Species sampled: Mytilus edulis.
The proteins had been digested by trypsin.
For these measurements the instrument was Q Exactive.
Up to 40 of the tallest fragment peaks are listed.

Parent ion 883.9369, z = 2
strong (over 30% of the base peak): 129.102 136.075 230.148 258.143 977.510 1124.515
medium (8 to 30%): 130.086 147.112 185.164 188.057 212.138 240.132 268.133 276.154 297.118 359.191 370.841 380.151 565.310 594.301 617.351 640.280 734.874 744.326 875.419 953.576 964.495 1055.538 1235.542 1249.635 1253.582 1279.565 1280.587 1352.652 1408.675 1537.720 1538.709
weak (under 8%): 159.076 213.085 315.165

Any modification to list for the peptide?
Yes, the peptide bears carbamidomethylation on C7.

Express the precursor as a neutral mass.
1765.859 Da, i.e. (m/z − 1.00728) × 2.

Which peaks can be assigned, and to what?
m/z 147.11: y1
m/z 276.15: y2
m/z 617.35: y5
m/z 964.50: y8
m/z 1124.52: y9
m/z 1408.68: y12
m/z 1537.72: y13
m/z 230.15: b2
m/z 359.19: b3
m/z 1279.57: b11
m/z 640.28: b11²⁺
m/z 129.10: y1-H2O
m/z 130.09: y1-NH3
m/z 258.14: y2-H2O
m/z 1235.54: y10-NH3
m/z 212.14: b2-H2O
m/z 875.42: parent-NH3²⁺
m/z 315.17: int KEG

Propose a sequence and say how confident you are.
TKEGVQC(cam)AFEELVEK
Estimated confidence: 99%

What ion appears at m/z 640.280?
The signal at m/z 640.280 is annotated b11²⁺: the first 11 residues (TKEGVQCAFEE), charge 2+.

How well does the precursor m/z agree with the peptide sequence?
A theoretical m/z of 883.9351 puts the error at +2.0 ppm.